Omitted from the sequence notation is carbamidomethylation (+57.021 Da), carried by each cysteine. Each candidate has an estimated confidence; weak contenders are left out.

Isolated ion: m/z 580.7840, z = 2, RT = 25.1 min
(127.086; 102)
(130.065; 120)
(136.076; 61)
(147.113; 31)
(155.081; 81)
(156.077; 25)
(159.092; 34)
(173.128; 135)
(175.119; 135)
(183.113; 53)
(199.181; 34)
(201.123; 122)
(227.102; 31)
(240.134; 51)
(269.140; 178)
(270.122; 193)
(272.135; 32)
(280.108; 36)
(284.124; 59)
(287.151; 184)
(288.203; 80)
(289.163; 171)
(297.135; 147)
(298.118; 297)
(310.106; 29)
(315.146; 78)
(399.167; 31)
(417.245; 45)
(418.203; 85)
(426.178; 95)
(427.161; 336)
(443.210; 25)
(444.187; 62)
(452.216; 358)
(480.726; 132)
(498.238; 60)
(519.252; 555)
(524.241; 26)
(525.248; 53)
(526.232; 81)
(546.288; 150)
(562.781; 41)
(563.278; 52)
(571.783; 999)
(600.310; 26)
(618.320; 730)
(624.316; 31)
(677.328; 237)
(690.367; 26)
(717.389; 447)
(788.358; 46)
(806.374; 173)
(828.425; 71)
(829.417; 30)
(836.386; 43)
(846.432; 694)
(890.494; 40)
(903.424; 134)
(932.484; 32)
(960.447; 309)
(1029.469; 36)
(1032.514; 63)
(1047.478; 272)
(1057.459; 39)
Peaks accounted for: 173.128 = a2+; 175.119 = y1+; 183.113 = b2-H2O+; 201.123 = b2+; 240.134 = b3-H2O+; 284.124 = internal-GPE; 288.203 = y2+; 417.245 = y3+; 443.210 = y7-H2O++; 452.216 = y7++; 480.726 = y8++; 524.241 = y9++; 546.288 = y4+; 571.783 = precursor-H2O++; 677.328 = y5+; 788.358 = y6-H2O+; 806.374 = y6+; 903.424 = y7+; 960.447 = y8+; 1029.469 = y9-H2O+; 1047.478 = y9+
Peptide call: LSGPEMEELR [almost certain, 99%]
Modified residues: none; Chemical formula: C48H81N13O18S; Calculated mass: 1159.5543 Da; Bond coverage: 9 of 9; Measured neutral mass: 1159.553 Da; Order not shown by the fragments: none

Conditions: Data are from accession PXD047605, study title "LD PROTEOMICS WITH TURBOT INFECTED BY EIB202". Sample source (organism): Scophthalmus maximus. Recorded for this sample: material: liver lipid droplets; time: 48 hours post-injection; treatment: PBS injection (control). The sample was digested using trypsin. How were the spectra acquired? On Q Exactive HF, using HCD.